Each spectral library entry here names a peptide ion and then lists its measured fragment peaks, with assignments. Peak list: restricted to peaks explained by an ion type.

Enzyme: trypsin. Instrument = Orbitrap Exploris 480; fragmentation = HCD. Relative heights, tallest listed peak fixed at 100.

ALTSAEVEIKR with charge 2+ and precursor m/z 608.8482
157.134 100.0 a2
159.076 3.7 internal SA
161.092 8.5 internal TS-CO
171.077 11.6 internal TS-H2O
175.119 27.8 y1
185.129 59.8 b2
189.087 8.3 internal TS
201.087 3.9 internal AE
215.139 5.7 internal LT
268.165 6.7 b3-H2O
286.177 14.0 b3
303.214 7.1 y2
355.198 7.9 b4-H2O
389.167 5.5 internal TSAE
416.300 10.4 y3
422.748 12.2 y7++
426.235 3.9 b5-H2O
466.264 18.2 y8++
507.783 6.7 y9-H2O++
516.787 31.2 y9++
545.341 23.6 y4
564.323 5.6 y10-H2O++
573.332 5.6 y10++
599.844 10.3 precursor-H2O++
644.409 38.5 y5
755.442 5.0 y6-H2O
773.451 51.2 y6
844.488 52.3 y7
913.506 3.9 y8-H2O
931.520 79.7 y8
1014.555 4.6 y9-H2O
1015.549 5.4 y9-NH3
1032.568 98.0 y9
Posterior probability: 0.99

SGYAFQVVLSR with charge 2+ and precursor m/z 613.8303
120.081 14.4 imm F
136.076 100.0 imm Y
171.150 6.5 internal VV-CO
175.119 8.4 y1
199.144 6.6 internal VV
207.112 3.7 internal YA-CO
235.108 3.8 internal YA
262.151 7.3 y2
276.133 4.2 internal FQ
290.111 4.1 b3-H2O
308.125 30.3 b3
347.170 4.1 internal AFQ
379.162 9.6 b4
474.305 18.4 y4
573.373 26.7 y5
684.401 5.4 y6-NH3
701.432 38.3 y6
848.499 47.4 y7
919.534 32.7 y8
Posterior probability: 0.99

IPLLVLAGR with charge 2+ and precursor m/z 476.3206
158.092 1.8 y1-NH3
175.120 6.0 y1
183.149 68.4 a2
185.166 2.1 internal LV-CO
199.180 3.5 internal LL-CO
211.144 69.0 b2
213.161 2.6 internal LV
215.114 2.3 y2-NH3
227.176 5.0 internal LL
232.142 4.3 y2
286.151 3.9 y3-NH3
303.178 11.2 y3
324.228 29.3 b3
326.244 2.8 internal LLV
399.237 2.7 y4-NH3
409.320 2.4 a4
416.262 33.7 y4
419.779 39.3 y8++
423.295 7.7 internal PLLV
437.313 2.0 b4
515.330 63.3 y5
536.380 2.2 b5
628.414 100.0 y6
741.497 69.1 y7
838.551 32.7 y8
Posterior probability: 0.90
Alternatives: IPLLVIAGR (0.10)